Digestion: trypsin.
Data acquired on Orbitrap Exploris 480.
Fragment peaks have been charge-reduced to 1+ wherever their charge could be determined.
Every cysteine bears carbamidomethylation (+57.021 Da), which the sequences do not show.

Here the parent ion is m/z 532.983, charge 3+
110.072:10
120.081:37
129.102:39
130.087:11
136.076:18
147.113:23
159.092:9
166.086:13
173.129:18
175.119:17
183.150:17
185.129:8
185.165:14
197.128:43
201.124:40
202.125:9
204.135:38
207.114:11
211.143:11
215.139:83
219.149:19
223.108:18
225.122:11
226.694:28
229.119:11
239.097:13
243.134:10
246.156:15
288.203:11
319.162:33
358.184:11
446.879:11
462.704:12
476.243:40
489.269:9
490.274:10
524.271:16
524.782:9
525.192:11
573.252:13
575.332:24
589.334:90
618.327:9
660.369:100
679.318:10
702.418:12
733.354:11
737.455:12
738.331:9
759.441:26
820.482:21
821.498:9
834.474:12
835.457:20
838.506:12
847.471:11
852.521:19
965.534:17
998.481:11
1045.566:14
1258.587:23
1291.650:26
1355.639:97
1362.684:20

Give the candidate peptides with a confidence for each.
LKEPVVATVALTEAR
Probability correct: 98%
Could also be: nothing close

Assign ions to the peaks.
175.119 y1; 246.156 y2; 476.243 y4; 589.334 y5; 660.369 y6; 737.455 b7; 759.441 y7; 838.506 b8

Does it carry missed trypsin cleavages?
1, C-terminal to K2.

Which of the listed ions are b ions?
b7 and b8.

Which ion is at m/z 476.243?
The ion y4 gives the peak at m/z 476.243; it corresponds to the last 4 residues (TEAR), charge 1+.

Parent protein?
Ubiquitin carboxyl-terminal hydrolase 20 (USP20, Q9Y2K6), residues 247 to 261.